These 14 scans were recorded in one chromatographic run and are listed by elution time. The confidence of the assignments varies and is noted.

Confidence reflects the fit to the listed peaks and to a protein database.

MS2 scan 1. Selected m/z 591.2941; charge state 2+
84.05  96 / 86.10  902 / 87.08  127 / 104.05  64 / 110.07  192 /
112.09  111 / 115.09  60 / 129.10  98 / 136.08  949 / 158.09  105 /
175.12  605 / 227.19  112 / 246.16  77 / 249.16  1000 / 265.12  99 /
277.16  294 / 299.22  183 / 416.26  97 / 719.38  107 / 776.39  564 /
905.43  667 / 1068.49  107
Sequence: IYEGSSEIQR
Certainty: near certain
Explained peaks:
y1: 175.12
y3: 416.26
y6: 719.38
y7: 776.39
y8: 905.43
y9: 1068.49
b2: 277.16
y1-NH3: 158.09
a2: 249.16
immonium E-H2O: 84.05
immonium L/I: 86.10
immonium R-NH3: 112.09
immonium Y: 136.08

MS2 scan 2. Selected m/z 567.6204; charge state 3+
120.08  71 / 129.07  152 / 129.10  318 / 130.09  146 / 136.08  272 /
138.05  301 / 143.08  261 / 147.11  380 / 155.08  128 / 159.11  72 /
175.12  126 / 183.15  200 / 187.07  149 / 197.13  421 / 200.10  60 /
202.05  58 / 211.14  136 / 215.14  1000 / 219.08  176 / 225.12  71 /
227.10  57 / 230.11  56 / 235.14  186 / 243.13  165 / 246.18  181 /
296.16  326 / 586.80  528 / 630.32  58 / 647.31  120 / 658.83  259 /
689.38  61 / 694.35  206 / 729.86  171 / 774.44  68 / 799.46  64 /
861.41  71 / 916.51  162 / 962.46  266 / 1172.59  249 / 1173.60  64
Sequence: EIAAGSPLTVDRDNDK
Certainty: near certain
Explained peaks:
y1: 147.11
y5: 647.31
y7: 861.41
y8: 962.46
y10: 1172.59
y10^2: 586.80
y11^2: 630.32
y12^2: 658.83
y13^2: 694.35
y14^2: 729.86
b2: 243.13
y1-H2O: 129.10
y1-NH3: 130.09
b2-H2O: 225.12
b3-H2O: 296.16
a2: 215.14
internal AG: 129.07
internal AA: 143.08
internal PL-CO: 183.15
internal AAG: 200.10
internal PL: 211.14

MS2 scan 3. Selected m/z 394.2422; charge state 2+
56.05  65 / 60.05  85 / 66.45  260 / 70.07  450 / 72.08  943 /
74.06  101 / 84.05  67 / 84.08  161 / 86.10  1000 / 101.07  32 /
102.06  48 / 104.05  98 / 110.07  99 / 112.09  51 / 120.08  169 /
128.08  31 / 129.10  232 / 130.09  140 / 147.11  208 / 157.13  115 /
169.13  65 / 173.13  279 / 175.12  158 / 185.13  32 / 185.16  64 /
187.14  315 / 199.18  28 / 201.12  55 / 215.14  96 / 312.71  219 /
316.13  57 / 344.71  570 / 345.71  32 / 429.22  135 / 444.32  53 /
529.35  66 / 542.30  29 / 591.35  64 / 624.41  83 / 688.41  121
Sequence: VPM(+15.99)ALLK
Certainty: near certain
Explained peaks:
y1: 147.11
y4: 444.32
y5: 591.35
y6: 688.41
y6^2: 344.71
y1-H2O: 129.10
y1-NH3: 130.09
y6-CH4SO: 624.41
y6-CH4SO^2: 312.71
a2: 169.13
internal AL-CO: 157.13
internal AL: 185.13
internal PM(+15.99)A: 316.13
internal PM(+15.99)AL: 429.22
internal PM(+15.99)ALL: 542.30
immonium P: 70.07
immonium V: 72.08
immonium K-NH3: 84.08
immonium L/I: 86.10
immonium M: 104.05

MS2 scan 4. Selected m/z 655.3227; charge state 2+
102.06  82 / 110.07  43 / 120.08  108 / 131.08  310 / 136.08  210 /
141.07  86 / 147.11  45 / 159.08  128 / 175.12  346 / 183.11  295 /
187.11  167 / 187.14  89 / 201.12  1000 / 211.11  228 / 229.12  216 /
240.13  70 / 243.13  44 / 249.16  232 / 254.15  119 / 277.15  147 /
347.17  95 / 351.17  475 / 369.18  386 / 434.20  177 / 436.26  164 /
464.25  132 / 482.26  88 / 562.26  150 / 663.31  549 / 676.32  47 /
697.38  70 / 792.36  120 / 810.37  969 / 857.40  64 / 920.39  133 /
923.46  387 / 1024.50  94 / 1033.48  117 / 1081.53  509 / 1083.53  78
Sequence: EVGTLFTQSGDR
Certainty: near certain
Explained peaks:
y1: 175.12
y3: 347.17
y4: 434.20
y5: 562.26
y6: 663.31
y7: 810.37
y8: 923.46
y9: 1024.50
y10: 1081.53
b2: 229.12
y7-H2O: 792.36
b2-H2O: 211.11
b4-H2O: 369.18
b5-H2O: 482.26
a1: 102.06
a2: 201.12
internal GT-CO: 131.08
internal GT-H2O: 141.07
internal GT: 159.08
immonium F: 120.08

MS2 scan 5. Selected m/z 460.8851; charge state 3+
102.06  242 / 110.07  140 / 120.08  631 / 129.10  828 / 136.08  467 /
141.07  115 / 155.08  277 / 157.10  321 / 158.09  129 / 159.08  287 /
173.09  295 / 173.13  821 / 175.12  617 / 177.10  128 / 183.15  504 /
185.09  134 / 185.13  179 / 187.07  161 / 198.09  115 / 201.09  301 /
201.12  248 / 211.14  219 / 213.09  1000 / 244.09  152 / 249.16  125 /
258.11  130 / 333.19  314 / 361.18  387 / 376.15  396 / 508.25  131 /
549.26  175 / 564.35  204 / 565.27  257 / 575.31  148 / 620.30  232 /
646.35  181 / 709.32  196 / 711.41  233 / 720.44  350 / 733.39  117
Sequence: SIENIDGSGFADR
Certainty: near certain
Explained peaks:
y1: 175.12
y3: 361.18
y4: 508.25
y5: 565.27
y7: 709.32
b2: 201.12
y1-NH3: 158.09
a2: 173.13
immonium E: 102.06
immonium F: 120.08

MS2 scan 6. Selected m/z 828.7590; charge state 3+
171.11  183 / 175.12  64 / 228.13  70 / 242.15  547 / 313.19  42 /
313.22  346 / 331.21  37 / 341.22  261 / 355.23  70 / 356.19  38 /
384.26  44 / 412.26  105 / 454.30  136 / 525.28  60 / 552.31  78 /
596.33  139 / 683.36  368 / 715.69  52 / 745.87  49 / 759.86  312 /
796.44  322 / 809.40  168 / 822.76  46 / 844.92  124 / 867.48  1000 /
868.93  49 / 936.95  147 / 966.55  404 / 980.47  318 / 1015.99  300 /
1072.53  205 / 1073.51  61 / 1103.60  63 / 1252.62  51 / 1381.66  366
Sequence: LGAVLASHDDTTAEHVALSAGHGVR
Certainty: near certain
Explained peaks:
y1: 175.12
y3: 331.21
y5: 525.28
y6: 596.33
y7: 683.36
y8: 796.44
y9: 867.48
y10: 966.55
y11: 1103.60
y11^2: 552.31
y18^2: 936.95
y19^2: 980.47
y20^2: 1015.99
y21^2: 1072.53
b2: 171.11
b3: 242.15
b4: 341.22
b5: 454.30
b13: 1252.62
b14: 1381.66
b15^2: 759.86
b16^2: 809.40
b17^2: 844.92
a4: 313.22
p-H2O^3: 822.76
internal GAV: 228.13
internal AVLA: 355.23

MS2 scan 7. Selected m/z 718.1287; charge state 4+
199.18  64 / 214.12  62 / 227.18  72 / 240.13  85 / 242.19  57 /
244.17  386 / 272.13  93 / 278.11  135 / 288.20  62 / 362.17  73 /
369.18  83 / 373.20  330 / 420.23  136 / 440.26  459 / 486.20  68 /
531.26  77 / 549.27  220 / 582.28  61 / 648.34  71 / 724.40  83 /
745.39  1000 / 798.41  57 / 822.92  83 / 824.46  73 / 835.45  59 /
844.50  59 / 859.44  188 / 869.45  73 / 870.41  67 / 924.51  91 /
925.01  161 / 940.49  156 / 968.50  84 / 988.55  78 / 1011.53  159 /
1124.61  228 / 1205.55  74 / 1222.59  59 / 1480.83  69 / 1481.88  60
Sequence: GVDYIIHAAALKQVPAAEYNPVEC(+57.02)IK
Certainty: near certain
Explained peaks:
y3: 420.23
y4: 549.27
y5: 648.34
y6: 745.39
y6^2: 373.20
y7: 859.44
y10: 1222.59
b3: 272.13
b7: 798.41
b8: 869.45
b9: 940.49
b10: 1011.53
b11: 1124.61
b16^2: 824.46
b18^2: 924.51
y2-H2O: 242.19
y4-H2O: 531.26
y10-NH3: 1205.55
internal II-CO: 199.18
internal AAA: 214.12
internal II: 227.18
internal PAA: 240.13
internal YN: 278.11
internal PAAE: 369.18
internal PVEC(+57.02): 486.20
b18^2 M+1: 925.01

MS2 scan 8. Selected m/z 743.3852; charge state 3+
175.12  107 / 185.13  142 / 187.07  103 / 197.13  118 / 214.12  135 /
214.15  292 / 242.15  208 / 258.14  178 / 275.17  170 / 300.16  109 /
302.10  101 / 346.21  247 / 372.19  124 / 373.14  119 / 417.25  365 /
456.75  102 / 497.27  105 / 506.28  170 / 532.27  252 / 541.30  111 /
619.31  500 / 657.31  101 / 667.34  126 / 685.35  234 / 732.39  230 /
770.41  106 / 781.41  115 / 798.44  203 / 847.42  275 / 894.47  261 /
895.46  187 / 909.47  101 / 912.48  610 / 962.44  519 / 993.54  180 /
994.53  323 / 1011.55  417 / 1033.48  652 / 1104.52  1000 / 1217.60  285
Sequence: QIIGESGLNVIAADDLSDAAQK
Certainty: near certain
Explained peaks:
y2: 275.17
y3: 346.21
y4: 417.25
y5: 532.27
y6: 619.31
y7: 732.39
y8: 847.42
y9: 962.44
y10: 1033.48
y11: 1104.52
y12: 1217.60
b2: 242.15
b5: 541.30
b7: 685.35
b8: 798.44
b9: 912.48
b10: 1011.55
y2-NH3: 258.14
b7-H2O: 667.34
b8-NH3: 781.41
b9-H2O: 894.47
b10-H2O: 993.54
b10-NH3: 994.53
a2: 214.15
internal IA: 185.13
internal GE: 187.07
internal NV: 214.12
internal IGE: 300.16
internal ADD: 302.10
internal SGLN: 372.19
internal AADD: 373.14

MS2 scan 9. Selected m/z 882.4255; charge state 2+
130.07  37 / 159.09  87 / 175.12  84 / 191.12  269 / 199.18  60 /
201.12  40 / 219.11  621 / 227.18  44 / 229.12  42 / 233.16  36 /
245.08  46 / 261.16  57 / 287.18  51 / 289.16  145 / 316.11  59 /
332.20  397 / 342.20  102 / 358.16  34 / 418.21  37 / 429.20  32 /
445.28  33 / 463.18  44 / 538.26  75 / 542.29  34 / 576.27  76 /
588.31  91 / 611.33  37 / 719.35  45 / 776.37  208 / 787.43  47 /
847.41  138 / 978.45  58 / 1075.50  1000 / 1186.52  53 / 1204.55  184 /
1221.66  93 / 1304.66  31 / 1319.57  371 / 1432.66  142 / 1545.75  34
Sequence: AFLLDEPMAGMGLEGGR
Certainty: near certain
Explained peaks:
y1: 175.12
y3: 289.16
y4: 418.21
y6: 588.31
y7: 719.35
y8: 776.37
y9: 847.41
y10: 978.45
y11: 1075.50
y11^2: 538.26
y12: 1204.55
y13: 1319.57
y14: 1432.66
y15: 1545.75
b2: 219.11
b3: 332.20
b4: 445.28
a2: 191.12
internal LL-CO: 199.18
internal LD-CO: 201.12
internal LL: 227.18
internal LD: 229.12
internal FL-CO: 233.16
internal DE: 245.08
internal FL: 261.16
internal LLD: 342.20
internal LDE: 358.16

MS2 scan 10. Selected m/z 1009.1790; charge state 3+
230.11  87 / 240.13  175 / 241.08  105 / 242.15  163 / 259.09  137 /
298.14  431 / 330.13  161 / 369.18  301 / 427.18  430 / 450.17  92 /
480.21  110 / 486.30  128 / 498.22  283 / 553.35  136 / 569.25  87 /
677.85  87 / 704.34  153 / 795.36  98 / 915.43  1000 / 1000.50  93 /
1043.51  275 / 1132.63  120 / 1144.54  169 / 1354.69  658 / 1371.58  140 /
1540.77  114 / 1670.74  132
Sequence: LTQGAWELTDIKEWPLTQPNPETMAR
Certainty: very likely
Explained peaks:
y6: 704.34
y8: 915.43
y9: 1043.51
y10: 1144.54
y12: 1354.69
y12^2: 677.85
y13: 1540.77
b9: 1000.50

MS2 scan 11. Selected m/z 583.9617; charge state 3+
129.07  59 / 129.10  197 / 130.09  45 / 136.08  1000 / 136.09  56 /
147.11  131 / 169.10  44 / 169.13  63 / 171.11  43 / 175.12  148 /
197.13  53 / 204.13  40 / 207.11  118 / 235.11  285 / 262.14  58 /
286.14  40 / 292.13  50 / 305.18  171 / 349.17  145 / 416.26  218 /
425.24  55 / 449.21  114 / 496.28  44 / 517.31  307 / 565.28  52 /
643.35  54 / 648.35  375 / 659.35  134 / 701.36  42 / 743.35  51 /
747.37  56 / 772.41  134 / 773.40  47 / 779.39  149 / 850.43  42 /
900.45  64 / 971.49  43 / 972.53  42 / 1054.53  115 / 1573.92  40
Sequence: APVLDFEQAMMTGLAR
Certainty: near certain
Explained peaks:
y1: 175.12
y4: 416.26
y5: 517.31
y6: 648.35
y7: 779.39
y8: 850.43
b2: 169.10
b5: 496.28
b6: 643.35
b8: 900.45
b9: 971.49
internal PVLD: 425.24
internal PVLDFE: 701.36

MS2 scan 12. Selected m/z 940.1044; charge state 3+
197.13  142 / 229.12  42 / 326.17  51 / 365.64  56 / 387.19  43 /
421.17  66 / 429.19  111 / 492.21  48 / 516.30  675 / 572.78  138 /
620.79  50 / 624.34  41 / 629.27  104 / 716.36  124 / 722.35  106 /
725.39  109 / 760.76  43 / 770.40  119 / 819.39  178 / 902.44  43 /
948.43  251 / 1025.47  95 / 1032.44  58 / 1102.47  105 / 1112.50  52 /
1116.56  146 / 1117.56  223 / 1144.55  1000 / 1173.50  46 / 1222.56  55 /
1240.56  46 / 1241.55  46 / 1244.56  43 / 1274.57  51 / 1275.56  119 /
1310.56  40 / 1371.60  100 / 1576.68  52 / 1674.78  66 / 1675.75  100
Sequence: DGIDIHAMTASQMFGVPVEGMDPMIR
Certainty: very likely
Explained peaks:
y4: 516.30
y7: 819.39
y8: 948.43
y10: 1144.55
y10^2: 572.78
b7: 722.35
b10: 1025.47
b11: 1112.50
b12: 1240.56
b12^2: 620.79
b13: 1371.60
b16: 1674.78
b12-H2O: 1222.56
internal VP: 197.13
internal ID: 229.12
internal PVE: 326.17
b12 M+1: 1241.55

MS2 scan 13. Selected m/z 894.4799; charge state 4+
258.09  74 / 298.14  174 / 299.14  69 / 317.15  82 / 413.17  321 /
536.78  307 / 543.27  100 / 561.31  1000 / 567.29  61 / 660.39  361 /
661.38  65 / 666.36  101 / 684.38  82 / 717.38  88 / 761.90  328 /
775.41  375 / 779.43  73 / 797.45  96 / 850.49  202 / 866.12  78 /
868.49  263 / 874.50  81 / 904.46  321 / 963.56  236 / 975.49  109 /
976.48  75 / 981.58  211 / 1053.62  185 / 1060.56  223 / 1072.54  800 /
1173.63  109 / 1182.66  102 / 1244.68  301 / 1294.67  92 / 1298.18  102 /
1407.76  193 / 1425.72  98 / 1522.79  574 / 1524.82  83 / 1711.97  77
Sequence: LAVGAGGGTLALPPEGEIRPLYAAIDPAEDVPFAAR
Certainty: very likely
Explained peaks:
y5: 561.31
y6: 660.39
y7: 775.41
y8: 904.46
y9: 975.49
y10: 1072.54
y10^2: 536.78
b9: 684.38
b10: 797.45
b11: 868.49
b12: 981.58
b9-H2O: 666.36
b11-H2O: 850.49
b12-H2O: 963.56
internal PAE: 298.14
internal PEGE: 413.17

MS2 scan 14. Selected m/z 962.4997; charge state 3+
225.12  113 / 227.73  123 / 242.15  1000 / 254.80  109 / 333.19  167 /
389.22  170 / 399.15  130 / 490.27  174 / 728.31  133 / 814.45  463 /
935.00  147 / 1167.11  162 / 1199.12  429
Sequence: IQFTPDLM(+15.99)PADILGSEVLDIRPDGTR
Certainty: toss-up
Explained peaks:
y3: 333.19
y7: 814.45
b2: 242.15
b3: 389.22
b4: 490.27
b2-NH3: 225.12

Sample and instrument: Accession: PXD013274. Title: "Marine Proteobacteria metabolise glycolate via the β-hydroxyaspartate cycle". Sample source (organism): Paracoccus denitrificans PD1222. Proteins were cut into peptides with trypsin. The mass spectrometer was Q Exactive.